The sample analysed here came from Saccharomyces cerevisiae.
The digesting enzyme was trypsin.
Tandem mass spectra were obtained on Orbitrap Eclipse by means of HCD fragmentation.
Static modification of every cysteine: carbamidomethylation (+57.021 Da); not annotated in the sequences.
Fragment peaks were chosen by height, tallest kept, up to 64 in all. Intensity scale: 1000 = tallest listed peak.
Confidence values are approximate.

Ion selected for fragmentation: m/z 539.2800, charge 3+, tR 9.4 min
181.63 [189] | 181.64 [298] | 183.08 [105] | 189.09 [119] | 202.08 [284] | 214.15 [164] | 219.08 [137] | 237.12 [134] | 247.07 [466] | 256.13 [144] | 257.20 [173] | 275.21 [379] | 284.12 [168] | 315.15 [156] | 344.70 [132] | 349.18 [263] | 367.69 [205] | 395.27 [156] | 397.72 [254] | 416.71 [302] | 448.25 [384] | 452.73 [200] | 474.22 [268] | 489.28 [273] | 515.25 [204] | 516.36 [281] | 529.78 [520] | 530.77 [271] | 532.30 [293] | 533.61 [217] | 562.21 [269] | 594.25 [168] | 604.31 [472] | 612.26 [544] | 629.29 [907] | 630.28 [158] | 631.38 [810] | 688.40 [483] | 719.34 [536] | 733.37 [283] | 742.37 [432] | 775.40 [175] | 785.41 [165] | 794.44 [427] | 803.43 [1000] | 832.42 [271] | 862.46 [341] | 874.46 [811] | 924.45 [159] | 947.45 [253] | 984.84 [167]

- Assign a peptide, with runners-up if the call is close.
  KEEQNIADGVEQKK, 0.99

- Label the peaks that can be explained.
  275.21 is y2+, 631.38 is y5+, 688.40 is y6+, 344.70 is y6++, 803.43 is y7+, 874.46 is y8+, 515.25 is b4+, 629.29 is b5+, 315.15 is b5++, 742.37 is b6+, 257.20 is y2-H2O+, 612.26 is b5-NH3+, 533.61 is precursor-NH3+++